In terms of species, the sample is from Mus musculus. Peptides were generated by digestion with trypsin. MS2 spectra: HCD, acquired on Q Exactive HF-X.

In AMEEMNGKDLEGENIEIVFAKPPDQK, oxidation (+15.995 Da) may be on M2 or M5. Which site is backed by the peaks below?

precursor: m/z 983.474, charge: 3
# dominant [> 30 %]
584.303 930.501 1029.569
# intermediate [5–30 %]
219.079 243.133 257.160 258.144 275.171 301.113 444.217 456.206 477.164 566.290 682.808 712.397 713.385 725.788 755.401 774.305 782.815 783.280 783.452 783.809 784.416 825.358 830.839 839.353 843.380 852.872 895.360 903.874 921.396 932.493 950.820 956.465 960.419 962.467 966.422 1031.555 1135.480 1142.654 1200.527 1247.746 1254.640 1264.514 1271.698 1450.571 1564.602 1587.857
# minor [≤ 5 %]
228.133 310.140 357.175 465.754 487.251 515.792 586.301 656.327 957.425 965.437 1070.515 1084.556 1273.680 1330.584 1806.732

AM(+15.99)EEMNGKDLEGENIEIVFAKPPDQK, modified at M2. Localization to M2 is in line with b2 at 219.079 and b4 at 477.164; localization to M5 is not.

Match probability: 98%
Labelled peaks:
219.08 → b2
228.13 → NI internal
243.13 → LE internal
257.16 → y2-H2O
258.14 → y2-NH3
275.17 → y2
301.11 → GEN internal
310.14 → PPD internal
357.18 → ENI internal
465.75 → y8++
477.16 → b4
487.25 → y4
566.29 → y5-H2O
584.30 → y5
712.40 → y6
725.79 → b13++
774.31 → b14-NH3++
782.82 → b14++
830.84 → b15-NH3++
839.35 → b15++
895.36 → b16-NH3++
903.87 → b16++
930.50 → y8
960.42 → b17++
1029.57 → y9
1135.48 → b10
1142.65 → y10
1264.51 → b11
1271.70 → y11
1450.57 → b13
1564.60 → b14
1806.73 → b16